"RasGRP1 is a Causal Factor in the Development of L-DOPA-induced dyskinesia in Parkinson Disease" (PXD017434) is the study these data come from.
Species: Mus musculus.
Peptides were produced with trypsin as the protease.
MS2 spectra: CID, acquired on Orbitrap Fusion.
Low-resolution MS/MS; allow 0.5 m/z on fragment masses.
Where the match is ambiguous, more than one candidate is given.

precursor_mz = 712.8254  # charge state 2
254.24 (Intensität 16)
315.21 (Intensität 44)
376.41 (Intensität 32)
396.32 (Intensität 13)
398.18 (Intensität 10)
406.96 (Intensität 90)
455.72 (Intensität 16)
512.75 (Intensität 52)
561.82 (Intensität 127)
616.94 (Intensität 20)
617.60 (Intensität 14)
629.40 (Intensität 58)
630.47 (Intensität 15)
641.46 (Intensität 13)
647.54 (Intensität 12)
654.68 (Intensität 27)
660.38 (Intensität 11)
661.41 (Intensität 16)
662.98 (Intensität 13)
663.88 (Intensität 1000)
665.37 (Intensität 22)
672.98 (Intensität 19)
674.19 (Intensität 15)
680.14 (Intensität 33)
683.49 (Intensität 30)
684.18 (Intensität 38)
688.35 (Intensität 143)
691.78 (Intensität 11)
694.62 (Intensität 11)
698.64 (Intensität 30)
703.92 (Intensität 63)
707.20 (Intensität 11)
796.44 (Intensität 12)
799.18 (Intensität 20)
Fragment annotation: 376.41 (y1); 561.82 (y7++); 698.64 (y4-H3PO4); 406.96 (y5-H3PO4++); 663.88 (parent-H3PO4++); 703.92 (parent-H2O++)
Proposed peptides:
1. (ac)-MEPDNS(ph)PRK(tmt) [near certain, 99%]
Molecular formula: C53[13C]4H95N15[15N]O22PS
Calculated mass: 1423.6370 Da
Bond coverage: 2 of 8
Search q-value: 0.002
Protein's organism: Mus musculus
Observed mass: 1423.636 Da
Residues whose order the peaks leave open: M1-E2, P3-R8